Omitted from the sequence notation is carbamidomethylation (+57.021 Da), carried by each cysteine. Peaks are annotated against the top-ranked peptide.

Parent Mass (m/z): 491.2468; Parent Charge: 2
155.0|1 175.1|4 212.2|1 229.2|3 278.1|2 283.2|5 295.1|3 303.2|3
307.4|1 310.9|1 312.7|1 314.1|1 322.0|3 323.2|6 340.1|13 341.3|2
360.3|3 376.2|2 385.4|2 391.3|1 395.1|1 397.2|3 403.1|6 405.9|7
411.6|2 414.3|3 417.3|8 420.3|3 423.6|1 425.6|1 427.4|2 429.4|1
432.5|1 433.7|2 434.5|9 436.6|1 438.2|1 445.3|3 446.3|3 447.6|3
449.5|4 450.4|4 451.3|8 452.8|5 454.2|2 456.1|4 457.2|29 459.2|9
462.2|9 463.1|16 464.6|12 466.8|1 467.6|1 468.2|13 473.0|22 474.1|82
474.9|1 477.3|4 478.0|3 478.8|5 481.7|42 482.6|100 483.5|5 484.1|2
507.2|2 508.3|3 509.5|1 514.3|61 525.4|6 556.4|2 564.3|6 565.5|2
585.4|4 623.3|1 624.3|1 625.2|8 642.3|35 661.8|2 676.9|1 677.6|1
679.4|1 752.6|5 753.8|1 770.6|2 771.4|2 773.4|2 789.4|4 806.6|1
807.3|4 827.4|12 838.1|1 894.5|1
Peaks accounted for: 175.1 (y1+), 303.2 (y2+), 323.2 (b4-NH3+), 340.1 (b4+), 360.3 (y3+), 414.3 (y8++), 451.3 (b5-NH3+), 457.2 (y4+), 463.1 (y9++), 468.2 (b5+), 482.6 (p-H2O++), 507.2 (b6-H2O+), 508.3 (b6-NH3+), 509.5 (b6-NH3+ isotope), 514.3 (y5+), 525.4 (b6+), 625.2 (y6-NH3+), 642.3 (y6+), 789.4 (b9-H2O+), 807.3 (b9+), 827.4 (y8+)
Peptide call: GPGQQGPGQR
Estimated probability: 0.99
Modifications: none; Precursor error: +0.3 ppm; Bond coverage: 8 of 9; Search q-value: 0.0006

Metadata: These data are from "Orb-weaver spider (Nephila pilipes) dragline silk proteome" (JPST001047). The sample was taken from Nephila pilipes. Recorded for this sample: material: dragline silk. enzyme=trypsin. Instrument: LTQ Orbitrap. Fragment tolerance: 0.5 m/z.